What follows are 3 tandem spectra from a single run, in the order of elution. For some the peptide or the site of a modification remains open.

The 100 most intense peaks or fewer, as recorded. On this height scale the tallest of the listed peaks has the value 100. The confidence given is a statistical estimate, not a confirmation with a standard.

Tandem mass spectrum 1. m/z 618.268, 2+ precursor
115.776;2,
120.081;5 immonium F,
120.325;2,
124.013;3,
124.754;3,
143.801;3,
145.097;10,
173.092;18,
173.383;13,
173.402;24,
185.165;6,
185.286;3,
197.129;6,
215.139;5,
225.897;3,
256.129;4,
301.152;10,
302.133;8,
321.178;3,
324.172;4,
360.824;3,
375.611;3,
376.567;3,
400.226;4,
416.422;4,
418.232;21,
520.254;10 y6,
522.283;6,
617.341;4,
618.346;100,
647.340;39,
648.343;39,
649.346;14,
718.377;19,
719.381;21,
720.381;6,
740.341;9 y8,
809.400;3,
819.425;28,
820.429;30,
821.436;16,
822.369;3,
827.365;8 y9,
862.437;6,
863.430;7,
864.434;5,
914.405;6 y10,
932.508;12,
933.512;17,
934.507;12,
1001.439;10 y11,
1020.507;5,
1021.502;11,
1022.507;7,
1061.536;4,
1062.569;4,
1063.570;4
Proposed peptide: FSSSSGYGGGSSR (0.90)

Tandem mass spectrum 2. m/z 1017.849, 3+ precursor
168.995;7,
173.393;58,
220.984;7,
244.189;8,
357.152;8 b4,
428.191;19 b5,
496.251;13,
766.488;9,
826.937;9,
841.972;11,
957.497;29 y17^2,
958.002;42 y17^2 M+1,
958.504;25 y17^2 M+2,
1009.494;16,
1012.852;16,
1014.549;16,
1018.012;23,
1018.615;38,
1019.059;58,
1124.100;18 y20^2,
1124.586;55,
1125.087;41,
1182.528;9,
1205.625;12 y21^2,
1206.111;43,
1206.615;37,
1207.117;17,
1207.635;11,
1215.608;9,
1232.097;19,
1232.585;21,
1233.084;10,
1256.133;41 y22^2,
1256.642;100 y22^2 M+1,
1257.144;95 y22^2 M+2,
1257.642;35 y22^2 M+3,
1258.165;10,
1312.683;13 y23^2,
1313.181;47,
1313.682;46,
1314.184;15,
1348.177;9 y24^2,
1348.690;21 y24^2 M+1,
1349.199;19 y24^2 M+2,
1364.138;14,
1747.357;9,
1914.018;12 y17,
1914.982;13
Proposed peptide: AGNNAITYGYLPVTDLSQKSYVESIGYK (0.60)

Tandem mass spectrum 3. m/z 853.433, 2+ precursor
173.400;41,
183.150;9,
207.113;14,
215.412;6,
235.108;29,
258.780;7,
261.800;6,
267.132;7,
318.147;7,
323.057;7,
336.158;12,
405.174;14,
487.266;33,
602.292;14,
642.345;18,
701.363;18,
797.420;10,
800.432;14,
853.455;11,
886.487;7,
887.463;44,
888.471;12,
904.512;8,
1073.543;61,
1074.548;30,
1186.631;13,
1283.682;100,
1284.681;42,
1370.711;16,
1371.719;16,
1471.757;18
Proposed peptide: unknown

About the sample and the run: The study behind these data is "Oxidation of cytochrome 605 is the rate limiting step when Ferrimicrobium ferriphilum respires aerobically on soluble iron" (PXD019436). The analysed material came from Ferrimicrobium acidiphilum DSM 19497. Sample conditions: run type: fraction series; strain: DSM 19497; material: cells; fraction: basic reverse phase fraction 01. Enzyme: trypsin. How were the spectra acquired? On Orbitrap Fusion, using HCD.